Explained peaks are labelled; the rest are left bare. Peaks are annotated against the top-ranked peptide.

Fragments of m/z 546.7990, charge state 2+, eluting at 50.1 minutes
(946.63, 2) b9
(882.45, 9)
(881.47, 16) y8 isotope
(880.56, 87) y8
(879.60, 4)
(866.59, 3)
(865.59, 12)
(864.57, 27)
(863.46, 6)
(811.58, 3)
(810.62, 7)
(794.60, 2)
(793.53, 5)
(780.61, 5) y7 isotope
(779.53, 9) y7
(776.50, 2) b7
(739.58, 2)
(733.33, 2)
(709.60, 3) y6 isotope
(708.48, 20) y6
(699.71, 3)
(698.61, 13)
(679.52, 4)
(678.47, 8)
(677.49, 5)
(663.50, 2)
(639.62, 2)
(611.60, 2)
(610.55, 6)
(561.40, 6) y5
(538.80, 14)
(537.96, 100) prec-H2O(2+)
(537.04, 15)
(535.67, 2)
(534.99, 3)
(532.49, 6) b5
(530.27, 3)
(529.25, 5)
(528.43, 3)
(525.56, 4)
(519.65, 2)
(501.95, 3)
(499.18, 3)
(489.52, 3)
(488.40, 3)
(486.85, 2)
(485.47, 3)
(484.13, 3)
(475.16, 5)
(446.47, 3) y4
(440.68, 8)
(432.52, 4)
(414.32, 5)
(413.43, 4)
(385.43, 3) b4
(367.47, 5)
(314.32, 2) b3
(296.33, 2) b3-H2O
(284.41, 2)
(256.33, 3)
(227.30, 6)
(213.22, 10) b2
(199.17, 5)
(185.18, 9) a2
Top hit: VITAFN(+0.98)EGLK (98%)
Modifications: deamidation on N6 | Elemental formula: C50H81N11O16 | Mass error: -2.6 ppm | Backbone bonds with an ion: 7 of 9 | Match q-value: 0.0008 | Order not shown by the fragments: V1-I2, G8-L9

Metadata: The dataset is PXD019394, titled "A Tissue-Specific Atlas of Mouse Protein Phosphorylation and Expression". Derived from Mus musculus. Sample details: run type: fraction series; material: brain; extract: whole proteome, in-gel tryptic digest; fraction: 12. The digest was prepared with trypsin. Instrument: LTQ Orbitrap, CID. Low-resolution MS/MS; allow 0.5 m/z on fragment masses.